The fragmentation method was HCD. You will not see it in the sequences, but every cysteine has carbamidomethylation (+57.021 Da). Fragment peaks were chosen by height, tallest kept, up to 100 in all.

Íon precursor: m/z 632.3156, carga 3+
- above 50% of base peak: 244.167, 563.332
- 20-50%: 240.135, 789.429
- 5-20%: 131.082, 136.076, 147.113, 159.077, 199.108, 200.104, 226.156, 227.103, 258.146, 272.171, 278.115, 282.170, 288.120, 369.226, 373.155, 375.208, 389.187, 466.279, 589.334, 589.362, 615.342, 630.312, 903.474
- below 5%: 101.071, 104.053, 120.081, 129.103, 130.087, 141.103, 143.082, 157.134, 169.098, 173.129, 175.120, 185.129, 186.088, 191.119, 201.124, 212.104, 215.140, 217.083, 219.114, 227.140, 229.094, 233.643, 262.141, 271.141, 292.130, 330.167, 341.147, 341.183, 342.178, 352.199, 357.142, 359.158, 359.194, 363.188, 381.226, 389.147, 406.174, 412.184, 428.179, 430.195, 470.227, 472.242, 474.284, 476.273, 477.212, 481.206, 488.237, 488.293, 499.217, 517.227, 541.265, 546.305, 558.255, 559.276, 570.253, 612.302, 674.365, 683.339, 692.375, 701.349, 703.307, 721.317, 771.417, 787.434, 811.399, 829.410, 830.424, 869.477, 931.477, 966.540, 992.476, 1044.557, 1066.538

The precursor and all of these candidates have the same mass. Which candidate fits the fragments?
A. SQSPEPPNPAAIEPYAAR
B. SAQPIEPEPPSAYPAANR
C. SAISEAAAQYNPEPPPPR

C fits best. b and y ions that find a matching peak: 1 for A, 2 for B and 19 for C.

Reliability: 0.99
Assigned peaks: 563.332 y5, 244.167 a3, 789.429 y7, 227.103 PE internal, 466.279 y4, 136.076 imm Y, 199.108 PE-CO internal, 369.226 y3, 272.171 y2, 159.077 b2, 282.170 y5²⁺, 131.082 a2, 288.120 SEA internal, 903.474 y8, 200.104 AQ internal, 278.115 YN internal, 630.312 b7, 1066.538 y9, 341.147 NPE internal, 201.124 IS internal, 701.349 b8, 829.410 b9, 612.302 b7-H2O, 992.476 b10, 342.178 AAAQ internal, 559.276 b6, 212.104 NP internal, 175.120 y1, 359.158 SEAA internal, 546.305 y5-NH3, 217.083 SE internal, 692.375 y6, 157.134 AI-CO internal, 359.194 b4, 341.183 b4-H2O, 101.071 imm Q, 771.417 y7-H2O, 271.141 AAQ internal, 406.174 QYN internal, 541.265 b6-H2O, 330.167 ISE internal, 292.130 QY internal, 683.339 b8-H2O, 470.227 b5-H2O, 674.365 y6-H2O, 173.129 IS-CO internal, 185.129 AI internal, 352.199 y3-NH3, 811.399 b9-H2O, 477.212 AQYN internal, 233.643 y4²⁺, 488.237 b5, 143.082 AA internal